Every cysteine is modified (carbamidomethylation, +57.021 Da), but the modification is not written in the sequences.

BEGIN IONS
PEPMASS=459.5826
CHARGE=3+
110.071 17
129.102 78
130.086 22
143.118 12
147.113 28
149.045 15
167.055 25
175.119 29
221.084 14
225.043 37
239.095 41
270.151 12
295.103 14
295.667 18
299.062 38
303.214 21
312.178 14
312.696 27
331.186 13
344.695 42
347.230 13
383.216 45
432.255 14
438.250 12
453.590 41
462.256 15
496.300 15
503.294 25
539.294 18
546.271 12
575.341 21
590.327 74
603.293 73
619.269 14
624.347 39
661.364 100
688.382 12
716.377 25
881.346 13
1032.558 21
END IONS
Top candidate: LREM(ox)GIASAEKR, 0.99
PTMs: oxidation on M4
Elemental formula: C56H101N19O19S
Calculated monoisotopic mass: 1375.7242 Da
Backbone bonds with an ion: 8 of 11
Measured neutral mass: 1375.726 Da
Residues the ladder does not order: L1-M4
Peak labels: 661.364 [y6]; 590.327 [y5]; 603.293 [b5]; 175.119 [y1]; 716.377 [b6]; 503.294 [y4]; 303.214 [y2]; 539.294 [b5-CH4SO]; 295.667 [y5 2+]; 432.255 [y3]; 331.186 [y6 2+]; 546.271 [b4]; 688.382 [a6]; 438.250 [precursor-CH4SO 3+]

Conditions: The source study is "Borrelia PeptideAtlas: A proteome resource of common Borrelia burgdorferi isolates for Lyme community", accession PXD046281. The sample was taken from Borreliella burgdorferi. Sample conditions: run type: fraction series; strain: B31-5A4; extract: total proteome, high pH reversed-phase fractionation; fraction: fraction 1.